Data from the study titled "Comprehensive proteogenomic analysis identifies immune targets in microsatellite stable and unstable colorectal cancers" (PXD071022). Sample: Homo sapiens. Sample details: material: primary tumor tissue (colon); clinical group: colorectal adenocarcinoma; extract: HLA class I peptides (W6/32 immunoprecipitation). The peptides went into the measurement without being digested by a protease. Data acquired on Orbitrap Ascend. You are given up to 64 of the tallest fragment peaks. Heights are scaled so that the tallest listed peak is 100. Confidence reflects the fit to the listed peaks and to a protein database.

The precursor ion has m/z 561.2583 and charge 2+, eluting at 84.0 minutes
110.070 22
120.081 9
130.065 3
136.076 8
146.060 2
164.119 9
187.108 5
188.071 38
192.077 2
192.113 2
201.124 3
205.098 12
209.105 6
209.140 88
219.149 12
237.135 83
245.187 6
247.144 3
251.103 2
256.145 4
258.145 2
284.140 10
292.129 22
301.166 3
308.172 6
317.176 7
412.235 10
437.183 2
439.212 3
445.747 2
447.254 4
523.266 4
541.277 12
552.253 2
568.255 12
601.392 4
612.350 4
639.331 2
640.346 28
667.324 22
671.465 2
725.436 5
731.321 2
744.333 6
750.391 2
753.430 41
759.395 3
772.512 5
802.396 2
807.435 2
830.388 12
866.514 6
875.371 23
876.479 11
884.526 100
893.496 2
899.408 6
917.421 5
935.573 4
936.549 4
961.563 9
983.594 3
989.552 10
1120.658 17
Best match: AHVMEVYSW
ID confidence: firm, 99%
Molecular formula: C52H72N12O14S
Monoisotopic mass: 1120.5012 Da
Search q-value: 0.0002
Observed mass: 1120.502 Da
Residues whose order the peaks leave open: A1-H2
Peak identities: immonium H (110.07), immonium Y (136.08), y(1) (205.10), b(2) (209.11), y(2) (292.13), b(3) (308.17), y(3)-H2O (437.18), b(4) (439.21), prec-H2O^2+ (552.25), b(5) (568.26), a(6) (639.33), b(6) (667.32), a(7) (802.40), b(7) (830.39), b(8)-H2O (899.41), b(8) (917.42)
Apparently also in the isolation window: HVPWKEVLL (2+, m/z 560.83): b(2) (237.14), y(2) (245.19), y(5) (601.39), b(7) (876.48), y(7) (884.53), y(8) (983.59), b(8) (989.55)